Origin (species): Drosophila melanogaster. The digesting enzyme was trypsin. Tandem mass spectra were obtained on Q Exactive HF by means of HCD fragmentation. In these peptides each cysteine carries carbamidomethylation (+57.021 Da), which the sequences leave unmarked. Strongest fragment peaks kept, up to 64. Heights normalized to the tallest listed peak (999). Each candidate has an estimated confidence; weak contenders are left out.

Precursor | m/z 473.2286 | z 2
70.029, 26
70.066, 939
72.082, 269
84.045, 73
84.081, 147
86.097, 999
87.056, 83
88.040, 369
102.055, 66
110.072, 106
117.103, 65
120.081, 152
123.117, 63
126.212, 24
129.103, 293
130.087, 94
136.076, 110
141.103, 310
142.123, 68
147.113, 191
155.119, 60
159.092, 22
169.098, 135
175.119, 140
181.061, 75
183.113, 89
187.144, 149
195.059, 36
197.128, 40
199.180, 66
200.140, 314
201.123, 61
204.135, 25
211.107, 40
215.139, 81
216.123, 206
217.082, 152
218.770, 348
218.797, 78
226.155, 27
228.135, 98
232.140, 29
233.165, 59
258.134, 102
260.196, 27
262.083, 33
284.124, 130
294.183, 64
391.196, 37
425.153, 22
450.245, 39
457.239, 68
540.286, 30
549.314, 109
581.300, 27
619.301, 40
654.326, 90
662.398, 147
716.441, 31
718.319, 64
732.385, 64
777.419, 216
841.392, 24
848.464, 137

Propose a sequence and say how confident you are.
{"NLNM(+15.99)YFK": "95%"}

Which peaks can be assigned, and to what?
- y1, 147.11
- y2, 294.18
- y3, 457.24
- y5, 718.32
- b2, 228.14
- y1-H2O, 129.10
- y1-NH3, 130.09
- y4-CH4SO, 540.29
- y5-CH4SO, 654.33
- b2-NH3, 211.11
- a1, 87.06
- a2, 200.14
- int. NM(+15.99)Y, 425.15
- imm K-NH3, 84.08
- imm L/I, 86.10
- imm F, 120.08
- imm Y, 136.08

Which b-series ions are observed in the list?
b2.